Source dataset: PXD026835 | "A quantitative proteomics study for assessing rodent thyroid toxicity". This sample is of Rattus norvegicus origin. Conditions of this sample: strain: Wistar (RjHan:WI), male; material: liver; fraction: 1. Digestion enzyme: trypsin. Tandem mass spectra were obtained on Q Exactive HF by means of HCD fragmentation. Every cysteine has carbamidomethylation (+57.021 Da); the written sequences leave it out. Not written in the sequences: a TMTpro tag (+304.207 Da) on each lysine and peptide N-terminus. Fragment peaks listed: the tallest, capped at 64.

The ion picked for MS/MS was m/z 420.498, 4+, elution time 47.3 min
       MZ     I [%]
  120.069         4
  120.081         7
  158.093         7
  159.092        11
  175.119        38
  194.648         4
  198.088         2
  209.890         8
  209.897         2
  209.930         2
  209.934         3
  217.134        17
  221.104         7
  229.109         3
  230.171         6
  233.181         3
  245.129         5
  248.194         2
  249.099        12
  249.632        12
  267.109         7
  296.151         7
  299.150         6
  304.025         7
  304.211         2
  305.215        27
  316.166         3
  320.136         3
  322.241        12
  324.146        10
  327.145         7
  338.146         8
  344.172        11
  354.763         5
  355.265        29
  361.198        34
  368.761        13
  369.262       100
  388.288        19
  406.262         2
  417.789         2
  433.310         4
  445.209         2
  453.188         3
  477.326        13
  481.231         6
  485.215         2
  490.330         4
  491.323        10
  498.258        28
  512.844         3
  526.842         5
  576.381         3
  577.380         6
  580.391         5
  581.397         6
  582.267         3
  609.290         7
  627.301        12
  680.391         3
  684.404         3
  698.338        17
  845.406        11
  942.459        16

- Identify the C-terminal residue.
  R (arginine).

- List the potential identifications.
  #1 KPFAEHWR 99%

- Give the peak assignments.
  120.081  immonium F
158.093  y(1)-NH3
159.092  immonium W
175.119  y(1)
217.134  internal PF-CO
245.129  internal PF
249.099  internal EH-H2O
249.632  y(3) 2+
267.109  internal EH
296.151  internal HW-CO
305.215  whole tag
316.166  internal PFA
320.136  internal AEH-H2O
324.146  internal HW
338.146  internal AEH
344.172  y(2)-NH3
361.198  y(2)
369.262  b(1) 2+
417.789  b(2) 2+
445.209  internal PFAE
453.188  internal EHW
481.231  y(3)-NH3
485.215  internal FAEH
491.323  b(3) 2+
498.258  y(3)
526.842  b(4) 2+
582.267  internal PFAEH
609.290  y(4)-H2O
627.301  y(4)
698.338  y(5)
845.406  y(6)
942.459  y(7)

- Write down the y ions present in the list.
  y1, y2, y3, y4, y5, y6 and y7.